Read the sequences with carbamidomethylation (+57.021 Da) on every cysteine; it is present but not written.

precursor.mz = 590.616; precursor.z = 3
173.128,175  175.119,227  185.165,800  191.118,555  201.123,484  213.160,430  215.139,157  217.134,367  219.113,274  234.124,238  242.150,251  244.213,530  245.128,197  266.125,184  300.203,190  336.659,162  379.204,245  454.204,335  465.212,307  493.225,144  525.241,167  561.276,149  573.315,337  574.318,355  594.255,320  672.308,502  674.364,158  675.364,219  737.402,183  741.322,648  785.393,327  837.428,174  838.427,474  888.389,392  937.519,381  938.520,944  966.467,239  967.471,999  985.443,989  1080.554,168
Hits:
* FASTHQIPFFECSAK 99%
Elemental formula: C81H116N20O23S
Backbone bonds with an ion: 7 of 14
Taxon: Entamoeba histolytica
Measured neutral mass: 1768.826 Da
Fragment annotation: y4 = 465.212, y5 = 594.255, y6 = 741.322, y7 = 888.389, y8 = 985.443, y8²⁺ = 493.225, b2 = 219.113, b6 = 672.308, b6²⁺ = 336.659, b7 = 785.393, y2-NH3 = 201.123, a2 = 191.118, int. STHQ = 454.204

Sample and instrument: The biological material was derived from Entamoeba histolytica HM-1:IMSS. The sample: strain: HM-1:IMSS; material: trophozoites; genotype: empty vector (pEhEx-HA mock); treatment: DSP crosslinking; medium: BIS medium; extract: anti-HA co-immunoprecipitation eluate. The peptides result from digestion with trypsin. The spectra were recorded on Orbitrap Fusion Lumos.